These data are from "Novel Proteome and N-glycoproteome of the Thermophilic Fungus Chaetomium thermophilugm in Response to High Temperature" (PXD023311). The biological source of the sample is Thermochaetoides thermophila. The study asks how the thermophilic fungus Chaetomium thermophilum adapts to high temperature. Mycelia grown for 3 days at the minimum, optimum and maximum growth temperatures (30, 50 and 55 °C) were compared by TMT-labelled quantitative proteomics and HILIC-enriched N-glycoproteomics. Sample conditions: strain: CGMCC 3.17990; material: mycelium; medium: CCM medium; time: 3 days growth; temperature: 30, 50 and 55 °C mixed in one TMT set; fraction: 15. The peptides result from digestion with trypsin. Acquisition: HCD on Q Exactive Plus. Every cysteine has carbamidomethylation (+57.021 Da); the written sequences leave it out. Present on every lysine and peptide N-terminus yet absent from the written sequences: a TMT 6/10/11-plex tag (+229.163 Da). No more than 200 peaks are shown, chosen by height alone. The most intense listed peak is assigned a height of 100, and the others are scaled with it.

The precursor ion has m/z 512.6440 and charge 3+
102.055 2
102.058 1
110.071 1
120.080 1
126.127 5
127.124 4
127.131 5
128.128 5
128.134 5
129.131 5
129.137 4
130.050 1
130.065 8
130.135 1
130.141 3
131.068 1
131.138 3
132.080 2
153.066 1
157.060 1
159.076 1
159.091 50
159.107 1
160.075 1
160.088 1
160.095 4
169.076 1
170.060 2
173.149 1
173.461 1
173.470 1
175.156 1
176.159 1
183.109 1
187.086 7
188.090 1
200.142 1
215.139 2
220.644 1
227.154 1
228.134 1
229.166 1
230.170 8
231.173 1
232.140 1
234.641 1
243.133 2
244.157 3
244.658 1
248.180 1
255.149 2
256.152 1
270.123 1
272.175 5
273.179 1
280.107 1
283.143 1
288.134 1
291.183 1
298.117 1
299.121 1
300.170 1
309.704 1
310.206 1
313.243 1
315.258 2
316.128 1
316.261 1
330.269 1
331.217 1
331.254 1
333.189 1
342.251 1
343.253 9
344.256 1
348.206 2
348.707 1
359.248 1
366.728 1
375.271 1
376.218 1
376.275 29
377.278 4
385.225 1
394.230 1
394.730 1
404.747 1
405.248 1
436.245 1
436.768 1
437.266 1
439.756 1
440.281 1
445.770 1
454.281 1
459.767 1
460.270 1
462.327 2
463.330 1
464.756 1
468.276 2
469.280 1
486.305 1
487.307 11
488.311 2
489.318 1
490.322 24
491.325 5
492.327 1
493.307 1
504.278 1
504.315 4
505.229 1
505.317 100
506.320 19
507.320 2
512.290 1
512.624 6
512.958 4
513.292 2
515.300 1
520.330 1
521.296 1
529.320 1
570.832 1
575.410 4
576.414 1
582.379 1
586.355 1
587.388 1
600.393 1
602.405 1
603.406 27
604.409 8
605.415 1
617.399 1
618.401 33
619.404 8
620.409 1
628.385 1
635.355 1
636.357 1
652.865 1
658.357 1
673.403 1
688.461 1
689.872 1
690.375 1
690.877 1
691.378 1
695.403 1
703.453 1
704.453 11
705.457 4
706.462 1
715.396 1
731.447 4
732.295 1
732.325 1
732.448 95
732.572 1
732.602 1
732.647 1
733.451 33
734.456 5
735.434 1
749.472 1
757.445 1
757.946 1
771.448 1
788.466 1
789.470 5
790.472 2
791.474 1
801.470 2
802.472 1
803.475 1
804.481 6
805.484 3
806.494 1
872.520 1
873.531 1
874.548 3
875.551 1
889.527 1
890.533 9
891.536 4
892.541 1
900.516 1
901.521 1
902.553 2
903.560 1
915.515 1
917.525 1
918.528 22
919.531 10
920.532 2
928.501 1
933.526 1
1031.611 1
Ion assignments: y(1) 376.275, y(2) 505.317, y(3) 618.401, y(3)(2+) 309.704, y(4) 804.481, y(5) 933.526, b(1) 343.253, b(2) 490.322, b(3) 603.406, b(4) 732.448, b(5) 918.528, b(6) 1031.611, y(1)-NH3 359.248, y(2)-H2O 487.307, y(2)-H2O(2+) 244.157, y(3)-H2O 600.393, y(4)-NH3(2+) 394.230, y(5)-H2O 915.515, b(5)-H2O 900.516, a(1) 315.258, a(2) 462.327, a(3) 575.410, a(4) 704.453, a(5) 890.533, internal LE-CO 215.139, internal LE 243.133, internal WI-CO 272.175, internal EW-CO 288.134, internal EW-H2O 298.117, internal WI 300.170, internal EW 316.128, Imm-E 102.055, Imm-F 120.080, Imm-W 159.091, whole tag 230.170, tag reporter 126.127, tag reporter 127.124, tag reporter 127.131, tag reporter 128.128, tag reporter 128.134, tag reporter 129.131, tag reporter 129.137, tag reporter 130.135, tag reporter 130.141, tag reporter 131.138, whole tag+i 231.173, y(2)-H2O(2+)+i 244.658, internal WI-CO+i 273.179, internal EW-H2O+i 299.121, y(3)(2+)+i 310.206, a(1)+i 316.261, b(1)+i 344.256, y(1)+i 377.278, y(4)-NH3(2+)+i 394.730, a(2)+i 463.330, y(2)-H2O+i 488.311, y(2)-H2O+2i 489.318, b(2)+i 491.325, b(2)+2i 492.327, y(2)+i 506.320, y(2)+2i 507.320, a(3)+i 576.414, b(3)+i 604.409, b(3)+2i 605.415, y(3)+i 619.404, y(3)+2i 620.409, a(4)+i 705.457, a(4)+2i 706.462, y(4)+i 805.484, y(4)+2i 806.494, a(5)+i 891.536, a(5)+2i 892.541, b(5)-H2O+i 901.521, b(5)+i 919.531, b(5)+2i 920.532
Top candidate: LFLEWIEK
Confidence in the match: 0.99
Other possibilities: nothing close
Molecular formula: C70[13C]8H120N12[15N]2O17
Cleavages seen: 7 of 7
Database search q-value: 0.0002
From protein: 37S ribosomal protein S35, mitochondrial (CTHT_0011390, G0S0V6)
Location: 83-90
Order not fixed by the main ion series: none